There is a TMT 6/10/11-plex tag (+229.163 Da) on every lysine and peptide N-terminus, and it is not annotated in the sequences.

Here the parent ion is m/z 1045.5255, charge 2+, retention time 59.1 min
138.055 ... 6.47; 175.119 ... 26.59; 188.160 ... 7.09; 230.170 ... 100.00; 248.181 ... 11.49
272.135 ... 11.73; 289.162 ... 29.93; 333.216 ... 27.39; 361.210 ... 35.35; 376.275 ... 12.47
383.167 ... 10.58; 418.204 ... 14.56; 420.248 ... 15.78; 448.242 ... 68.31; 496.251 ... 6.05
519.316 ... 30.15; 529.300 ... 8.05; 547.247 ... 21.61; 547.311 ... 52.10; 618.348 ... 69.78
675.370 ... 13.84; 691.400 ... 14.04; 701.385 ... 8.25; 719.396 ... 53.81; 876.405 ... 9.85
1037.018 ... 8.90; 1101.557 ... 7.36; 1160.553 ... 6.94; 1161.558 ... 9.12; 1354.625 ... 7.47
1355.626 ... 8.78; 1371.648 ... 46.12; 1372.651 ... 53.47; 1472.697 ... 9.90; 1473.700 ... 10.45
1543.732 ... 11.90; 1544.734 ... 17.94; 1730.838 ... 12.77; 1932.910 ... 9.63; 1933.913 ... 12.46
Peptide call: MSVATPNGNLSLEEENR
Estimated confidence: almost certain, 99%
Other possibilities: none
PTMs: only the fixed ones; Theoretical neutral mass: 2089.0313 Da; Precursor error: +2.5 ppm; Matched intensity: 90%; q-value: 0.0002; Source protein: Death-associated inhibitor of apoptosis 2 (Diap2, Q24307); Position in protein: 427-443; Precursor neutral mass: 2089.036 Da; Residues the ladder does not order: P6-N7, G8-N9, S11-E13
Annotation: 230.17 is tag ion, 618.35 is b4, 448.24 is b2, 719.40 is b5, 1372.65 is y12 13C, 547.31 is b3, 1371.65 is y12, 361.21 is b1, 519.32 is a3, 289.16 is y2, 333.22 is a1, 175.12 is y1, 547.25 is y4, 1544.73 is y14 13C, 420.25 is a2, 418.20 is y3, 691.40 is a5, 1543.73 is y14, 272.14 is y2-NH3, 383.17 is int. PNGN, 1473.70 is y13 13C, 1472.70 is y13, 876.41 is y7, 1161.56 is y10 13C, 1037.02 is precursor-NH3++, 1355.63 is y12-NH3 13C, 701.39 is b5-H2O, 529.30 is b3-H2O, 1354.63 is y12-NH3, 1101.56 is b9, 1160.55 is y10, 496.25 is int. PNGNL

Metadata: The sample was taken from Drosophila melanogaster. Conditions of this sample: run type: fraction series; strain: w1118; material: thorax (skeletal muscle), male; mixed conditions: age 1 week and 8 weeks; fraction: 14. Proteolysis was carried out with trypsin. Instrument and fragmentation method: Orbitrap Fusion, HCD.